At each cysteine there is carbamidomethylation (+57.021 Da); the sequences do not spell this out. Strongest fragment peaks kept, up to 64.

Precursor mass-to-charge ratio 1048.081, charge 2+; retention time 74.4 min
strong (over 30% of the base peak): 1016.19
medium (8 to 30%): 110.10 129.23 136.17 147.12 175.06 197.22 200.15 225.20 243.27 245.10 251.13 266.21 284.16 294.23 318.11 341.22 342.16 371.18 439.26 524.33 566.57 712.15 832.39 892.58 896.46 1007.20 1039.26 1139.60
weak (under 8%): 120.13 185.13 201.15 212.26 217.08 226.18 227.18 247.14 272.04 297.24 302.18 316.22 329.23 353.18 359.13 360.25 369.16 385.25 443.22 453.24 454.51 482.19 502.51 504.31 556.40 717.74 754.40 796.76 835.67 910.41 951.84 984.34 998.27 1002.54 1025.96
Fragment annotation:
* 110.10 = immonium H
* 120.13 = immonium F
* 129.23 = y1-H2O+
* 147.12 = y1+
* 266.21 = y2-H2O+
* 284.16 = y2+
* 353.18 = y3-H2O+
* 371.18 = y3+
* 1039.26 = parent-H2O++
* 1139.60 = y11+
Interpretation: GM(ox)AGGLIAIRPPVGSAFLSHK
Match confidence: 0.90
Mods: oxidation on M2; Formula: C94H155N27O25S; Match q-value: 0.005; Residues the ladder does not order: G1-R10, P11-L18

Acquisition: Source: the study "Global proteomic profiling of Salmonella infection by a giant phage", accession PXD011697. The sample was taken from Salmonella phage SPN3US. Experimental condition: material: cells; medium: M9CA medium with glucose. The digest was prepared with trypsin. Measurements were performed with Orbitrap Fusion Lumos as the instrument. MS2 resolution: low (0.5 m/z tolerance).